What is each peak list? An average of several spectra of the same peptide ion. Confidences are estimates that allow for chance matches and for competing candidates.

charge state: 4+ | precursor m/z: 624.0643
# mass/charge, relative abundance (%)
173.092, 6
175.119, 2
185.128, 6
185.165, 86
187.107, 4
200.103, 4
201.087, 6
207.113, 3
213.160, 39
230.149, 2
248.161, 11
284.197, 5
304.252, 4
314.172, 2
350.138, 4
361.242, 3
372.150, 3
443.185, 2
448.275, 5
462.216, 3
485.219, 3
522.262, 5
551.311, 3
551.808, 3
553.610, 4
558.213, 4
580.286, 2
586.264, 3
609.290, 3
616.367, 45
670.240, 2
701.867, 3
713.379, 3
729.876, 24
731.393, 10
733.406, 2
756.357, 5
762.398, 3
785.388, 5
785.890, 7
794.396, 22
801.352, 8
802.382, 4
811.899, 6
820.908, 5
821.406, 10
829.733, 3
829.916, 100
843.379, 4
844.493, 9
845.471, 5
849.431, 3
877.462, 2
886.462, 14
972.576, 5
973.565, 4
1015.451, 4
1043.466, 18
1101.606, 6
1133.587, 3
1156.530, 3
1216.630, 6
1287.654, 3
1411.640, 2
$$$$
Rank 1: DYASGKVLAEGN[Deamidated]ADEKLDPASLTK (high)
Modifications: deamidation on N12; Chemical formula: C107H173N27O41; Calculated monoisotopic mass: 2492.2282 Da; Backbone bonds with an ion: 12 of 23; Protein's organism: Escherichia coli; Order taken from the database: D1-A3, S4-G11, P19-A20, T23-K24
Peak labels: 230.149 [y2-H2O], 248.161 [y2], 284.197 [internal VLA], 314.172 [internal LAE], 350.138 [b3], 361.242 [y3], 448.275 [y4], 551.311 [y10++], 551.808 [y10++ isotope], 616.367 [y6], 701.867 [y13++], 713.379 [y7-H2O], 731.393 [y7], 785.890 [y15-H2O++], 821.406 [y16-H2O++], 844.493 [y8], 972.576 [y9], 973.565 [y9 isotope], 1101.606 [y10], 1216.630 [y11], 1287.654 [y12]

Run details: The sample was prepared from Escherichia coli. The technique used to fragment the peptides was HCD.